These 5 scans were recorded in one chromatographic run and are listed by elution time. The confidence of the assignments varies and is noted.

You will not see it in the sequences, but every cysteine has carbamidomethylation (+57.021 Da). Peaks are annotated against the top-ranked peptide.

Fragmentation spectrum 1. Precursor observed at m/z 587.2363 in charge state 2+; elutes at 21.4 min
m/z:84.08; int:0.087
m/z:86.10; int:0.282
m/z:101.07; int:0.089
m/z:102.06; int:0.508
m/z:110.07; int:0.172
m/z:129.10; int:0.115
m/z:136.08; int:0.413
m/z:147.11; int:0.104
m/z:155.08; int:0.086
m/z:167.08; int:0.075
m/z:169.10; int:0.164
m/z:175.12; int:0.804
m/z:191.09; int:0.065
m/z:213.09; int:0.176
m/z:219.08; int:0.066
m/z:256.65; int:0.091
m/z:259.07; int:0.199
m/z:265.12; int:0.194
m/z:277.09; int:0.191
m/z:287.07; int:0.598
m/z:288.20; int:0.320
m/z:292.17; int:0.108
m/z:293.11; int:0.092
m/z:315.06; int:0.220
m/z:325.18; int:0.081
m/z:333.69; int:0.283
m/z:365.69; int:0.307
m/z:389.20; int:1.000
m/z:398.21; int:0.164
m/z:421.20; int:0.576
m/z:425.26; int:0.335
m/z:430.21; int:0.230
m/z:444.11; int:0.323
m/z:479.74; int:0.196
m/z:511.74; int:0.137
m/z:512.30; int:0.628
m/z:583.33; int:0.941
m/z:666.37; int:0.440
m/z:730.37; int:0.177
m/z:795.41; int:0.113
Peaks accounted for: no ion series assigned
Possible peptides: not identified

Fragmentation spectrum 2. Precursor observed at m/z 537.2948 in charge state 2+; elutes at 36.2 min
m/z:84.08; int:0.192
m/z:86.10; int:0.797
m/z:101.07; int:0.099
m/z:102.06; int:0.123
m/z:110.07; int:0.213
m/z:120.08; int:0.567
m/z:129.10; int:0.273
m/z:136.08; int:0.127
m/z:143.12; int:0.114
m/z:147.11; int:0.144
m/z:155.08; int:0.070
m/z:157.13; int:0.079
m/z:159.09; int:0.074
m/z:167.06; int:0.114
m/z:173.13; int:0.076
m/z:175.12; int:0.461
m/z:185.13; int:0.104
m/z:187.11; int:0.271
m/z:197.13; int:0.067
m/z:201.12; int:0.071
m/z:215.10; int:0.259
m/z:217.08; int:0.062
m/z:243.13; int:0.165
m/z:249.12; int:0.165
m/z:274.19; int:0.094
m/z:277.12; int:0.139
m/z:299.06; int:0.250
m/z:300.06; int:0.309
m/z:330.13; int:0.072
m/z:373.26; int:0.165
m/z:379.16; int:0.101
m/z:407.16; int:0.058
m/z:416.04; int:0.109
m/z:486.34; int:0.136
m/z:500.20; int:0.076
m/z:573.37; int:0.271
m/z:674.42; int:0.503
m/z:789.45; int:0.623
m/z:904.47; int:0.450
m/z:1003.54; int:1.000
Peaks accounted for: no ion series assigned
Possible peptides: unassigned

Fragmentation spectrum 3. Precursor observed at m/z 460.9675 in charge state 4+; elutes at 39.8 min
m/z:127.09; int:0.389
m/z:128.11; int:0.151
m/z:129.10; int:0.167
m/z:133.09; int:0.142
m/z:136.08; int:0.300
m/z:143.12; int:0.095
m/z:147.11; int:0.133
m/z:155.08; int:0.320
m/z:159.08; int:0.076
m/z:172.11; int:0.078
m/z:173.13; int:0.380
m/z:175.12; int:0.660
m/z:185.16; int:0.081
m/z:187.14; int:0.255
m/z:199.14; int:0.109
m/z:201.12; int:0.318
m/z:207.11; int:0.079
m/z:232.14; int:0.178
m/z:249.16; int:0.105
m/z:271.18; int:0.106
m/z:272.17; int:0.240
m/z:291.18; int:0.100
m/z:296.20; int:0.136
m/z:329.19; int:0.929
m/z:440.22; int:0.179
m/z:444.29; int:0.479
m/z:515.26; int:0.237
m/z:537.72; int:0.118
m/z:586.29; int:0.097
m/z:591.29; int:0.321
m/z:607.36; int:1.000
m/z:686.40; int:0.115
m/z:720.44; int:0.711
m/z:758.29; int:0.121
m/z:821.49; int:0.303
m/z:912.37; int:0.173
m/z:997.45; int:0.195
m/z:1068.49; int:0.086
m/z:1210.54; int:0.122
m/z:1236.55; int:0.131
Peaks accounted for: no ion series assigned
Possible peptides: unknown

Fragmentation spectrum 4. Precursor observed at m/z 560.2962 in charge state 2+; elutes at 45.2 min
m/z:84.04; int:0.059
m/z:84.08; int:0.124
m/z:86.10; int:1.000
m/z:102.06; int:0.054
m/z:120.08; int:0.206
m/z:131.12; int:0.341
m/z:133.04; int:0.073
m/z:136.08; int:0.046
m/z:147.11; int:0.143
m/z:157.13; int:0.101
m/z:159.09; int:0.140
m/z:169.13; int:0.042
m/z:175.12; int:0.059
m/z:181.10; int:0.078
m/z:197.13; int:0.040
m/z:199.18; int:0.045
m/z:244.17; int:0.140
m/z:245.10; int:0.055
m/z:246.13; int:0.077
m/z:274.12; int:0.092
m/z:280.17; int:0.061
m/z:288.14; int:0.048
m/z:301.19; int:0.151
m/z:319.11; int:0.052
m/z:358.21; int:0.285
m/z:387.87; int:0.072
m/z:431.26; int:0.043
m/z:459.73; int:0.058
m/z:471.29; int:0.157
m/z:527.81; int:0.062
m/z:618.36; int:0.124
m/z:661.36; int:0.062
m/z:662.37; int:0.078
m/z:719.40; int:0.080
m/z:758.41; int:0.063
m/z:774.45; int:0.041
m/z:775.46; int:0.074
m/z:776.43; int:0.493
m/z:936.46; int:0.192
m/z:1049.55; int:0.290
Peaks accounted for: no ion series assigned
Possible peptides: not identified

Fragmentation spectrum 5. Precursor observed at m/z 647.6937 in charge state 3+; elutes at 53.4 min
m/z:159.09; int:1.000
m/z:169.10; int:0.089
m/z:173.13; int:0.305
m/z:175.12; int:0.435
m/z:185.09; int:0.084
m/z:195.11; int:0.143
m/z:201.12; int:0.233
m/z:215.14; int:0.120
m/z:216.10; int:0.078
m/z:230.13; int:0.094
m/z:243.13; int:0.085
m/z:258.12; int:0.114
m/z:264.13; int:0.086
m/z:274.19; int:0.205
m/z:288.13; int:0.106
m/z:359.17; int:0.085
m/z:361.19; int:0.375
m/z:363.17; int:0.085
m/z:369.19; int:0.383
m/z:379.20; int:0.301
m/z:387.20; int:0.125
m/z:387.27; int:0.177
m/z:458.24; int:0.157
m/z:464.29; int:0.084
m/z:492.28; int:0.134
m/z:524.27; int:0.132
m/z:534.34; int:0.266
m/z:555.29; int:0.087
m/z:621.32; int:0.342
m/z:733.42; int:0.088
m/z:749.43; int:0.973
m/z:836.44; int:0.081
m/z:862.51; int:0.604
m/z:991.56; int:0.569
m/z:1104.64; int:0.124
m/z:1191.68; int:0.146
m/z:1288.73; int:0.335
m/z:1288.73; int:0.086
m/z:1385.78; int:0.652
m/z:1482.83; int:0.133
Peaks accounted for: no ion series assigned
Possible peptides: not identified

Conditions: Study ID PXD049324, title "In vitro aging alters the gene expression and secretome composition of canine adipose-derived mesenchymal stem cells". Sample: Canis lupus familiaris. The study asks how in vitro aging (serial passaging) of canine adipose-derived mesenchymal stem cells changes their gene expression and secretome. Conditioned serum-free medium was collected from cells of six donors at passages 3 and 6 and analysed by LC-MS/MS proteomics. Recorded for this sample: strain: adipose-derived mesenchymal stem cells; material: secretome (conditioned culture medium); health: healthy donor; medium: serum-free DMEM low glucose, 48 h; extract: TCA/deoxycholate protein precipitation, trypsin digest. Protein cleavage by trypsin. Which instrument? Q Exactive Plus.